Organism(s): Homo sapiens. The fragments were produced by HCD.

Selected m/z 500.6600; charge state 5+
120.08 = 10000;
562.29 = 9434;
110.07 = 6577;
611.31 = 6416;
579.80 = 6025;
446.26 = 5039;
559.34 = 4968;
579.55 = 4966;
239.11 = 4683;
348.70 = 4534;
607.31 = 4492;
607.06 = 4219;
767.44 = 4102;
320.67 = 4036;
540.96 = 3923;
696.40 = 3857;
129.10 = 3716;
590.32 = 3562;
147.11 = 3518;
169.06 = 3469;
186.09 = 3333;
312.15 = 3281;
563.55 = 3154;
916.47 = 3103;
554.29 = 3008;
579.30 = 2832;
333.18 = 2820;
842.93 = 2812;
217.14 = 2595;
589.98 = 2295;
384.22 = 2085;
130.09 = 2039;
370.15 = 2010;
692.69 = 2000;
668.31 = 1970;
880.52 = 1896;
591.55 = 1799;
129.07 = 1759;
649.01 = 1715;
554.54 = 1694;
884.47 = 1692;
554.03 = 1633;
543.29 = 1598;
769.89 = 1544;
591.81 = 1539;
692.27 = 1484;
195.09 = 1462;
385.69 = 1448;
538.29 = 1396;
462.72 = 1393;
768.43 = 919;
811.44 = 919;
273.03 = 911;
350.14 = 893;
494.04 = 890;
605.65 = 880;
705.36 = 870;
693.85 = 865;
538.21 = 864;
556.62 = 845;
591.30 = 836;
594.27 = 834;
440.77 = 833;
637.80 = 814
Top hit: GQTHMLFGSDRM(ox)ELLAHLLGEK, high
Modified residues: oxidation on M12
Elemental formula: C108H175N31O33S2
Calculated monoisotopic mass: 2498.2410 Da
Protein: Glutathione S-transferase kappa 1 (GSTK1, Q9Y2Q3)
Position in protein: 192-213
Organism: Homo sapiens
Precursor neutral mass: 2498.264 Da
Residues whose order the peaks leave open: G1-Q2, T3-H4, S9-L14, G20-E21
Peak assignments: y1 +K at 147.11, y3 +GE at 333.18, y4 +L at 446.26, y5 +L at 559.34, y6 +H at 696.40, y6^2+ at 348.70, y7 +A at 767.44, y7^2+ at 384.22, y8 +L at 880.52, y8^2+ at 440.77, y14^3+ at 543.29, y15^2+ +G at 842.93, y15^3+ at 562.29, y16^2+ +F at 916.47, y16^3+ at 611.31, y17^3+ +L at 649.01, y18^3+ +M at 692.69, b2 +GQ at 186.09, b6 at 668.31, y1-H2O at 129.10, y1-NH3 at 130.09, y16-CH4SO^2+ at 884.47, b2-NH3 at 169.06, b5-NH3 at 538.21, int(TH) at 239.11, int(THM) at 370.15, immonium H at 110.07, immonium F at 120.08